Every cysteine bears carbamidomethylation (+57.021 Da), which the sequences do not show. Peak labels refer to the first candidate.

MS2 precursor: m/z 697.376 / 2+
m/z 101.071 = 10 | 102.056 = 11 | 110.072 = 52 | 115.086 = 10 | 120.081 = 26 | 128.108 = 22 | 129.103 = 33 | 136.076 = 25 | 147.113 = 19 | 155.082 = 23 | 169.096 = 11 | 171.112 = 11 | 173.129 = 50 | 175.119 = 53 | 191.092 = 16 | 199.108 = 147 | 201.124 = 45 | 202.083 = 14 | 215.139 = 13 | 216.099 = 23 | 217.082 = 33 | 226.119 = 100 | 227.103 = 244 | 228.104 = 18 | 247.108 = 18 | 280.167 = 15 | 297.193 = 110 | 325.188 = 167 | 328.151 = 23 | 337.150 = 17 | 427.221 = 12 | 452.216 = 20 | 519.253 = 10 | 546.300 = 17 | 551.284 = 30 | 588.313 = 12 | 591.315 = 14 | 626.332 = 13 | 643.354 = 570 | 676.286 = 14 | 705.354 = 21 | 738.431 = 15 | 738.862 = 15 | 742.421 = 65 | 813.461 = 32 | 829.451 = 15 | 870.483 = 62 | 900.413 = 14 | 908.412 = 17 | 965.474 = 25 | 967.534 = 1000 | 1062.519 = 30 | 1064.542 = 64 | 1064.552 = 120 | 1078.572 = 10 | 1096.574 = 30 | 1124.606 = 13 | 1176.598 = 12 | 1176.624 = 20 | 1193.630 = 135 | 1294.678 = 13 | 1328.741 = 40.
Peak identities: y1 at 175.119; y6 at 546.300; y7 at 643.354; y8 at 742.421; y9 at 813.461; y10 at 870.483; y11 at 967.534; y12 at 1096.574; y13 at 1193.630; y14 at 1294.678; b2 at 201.124; b4 at 427.221; y7-17 at 626.332; y12-18 at 1078.572; y13-17 at 1176.598; y13-18^2 at 588.313; b3-18 at 280.167; a2 at 173.129; PG internal at 155.082; AV internal at 171.112; TP internal at 199.108; GSG internal at 202.083; PGA internal at 226.119; PE internal at 227.103; PGAV internal at 325.188; TPE internal at 328.151; PEPGA internal at 452.216; PEPGAV internal at 551.284; imm E at 102.056
Candidate sequences:
1. VTPEPGAVPGSGLGR: 99%
Modified residues: none
Calculated mass: 1392.7361 Da
Share of listed intensity explained: 76%
Backbone bonds with an ion: 10 of 14
Source protein: Phospholipase D (pld2, A0ABY3Z8A2)
Protein positions: 70-84

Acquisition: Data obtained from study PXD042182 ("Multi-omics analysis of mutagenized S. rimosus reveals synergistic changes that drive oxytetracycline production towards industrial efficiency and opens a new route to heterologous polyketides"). Sample from Streptomyces rimosus subsp. rimosus. Experimental condition: material: cells. Protein cleavage by trypsin. The mass spectrometer was Q Exactive HF. The software merged each recognised isotope cluster into one peak at charge 1.